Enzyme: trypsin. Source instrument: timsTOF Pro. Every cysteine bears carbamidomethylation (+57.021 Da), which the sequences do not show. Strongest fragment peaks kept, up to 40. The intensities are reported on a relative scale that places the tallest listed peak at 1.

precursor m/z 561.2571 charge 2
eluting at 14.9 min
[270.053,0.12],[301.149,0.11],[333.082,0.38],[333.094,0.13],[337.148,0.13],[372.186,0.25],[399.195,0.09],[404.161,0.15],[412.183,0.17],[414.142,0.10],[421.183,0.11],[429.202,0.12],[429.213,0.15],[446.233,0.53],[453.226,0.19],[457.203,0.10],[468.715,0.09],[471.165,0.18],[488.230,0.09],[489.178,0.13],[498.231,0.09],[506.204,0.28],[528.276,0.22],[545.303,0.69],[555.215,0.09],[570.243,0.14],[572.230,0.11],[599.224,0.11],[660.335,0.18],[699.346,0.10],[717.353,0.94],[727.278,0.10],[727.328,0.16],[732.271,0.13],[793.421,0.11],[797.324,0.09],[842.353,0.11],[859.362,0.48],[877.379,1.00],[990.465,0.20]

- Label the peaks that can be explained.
  877.38: y8
717.35: y7
545.30: y5
446.23: y4
859.36: y8-H2O
372.19: y3-NH3
528.28: y5-NH3
990.47: y9
660.34: y6
429.21: y4-NH3
699.35: y7-H2O
399.20: VGQN internal

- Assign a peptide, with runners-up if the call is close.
  MLCGDVGQNK - 99%

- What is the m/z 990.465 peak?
  For m/z 990.465, the assignment is y9: the last 9 residues (LCGDVGQNK), charge 1+.

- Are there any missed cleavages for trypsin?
  No.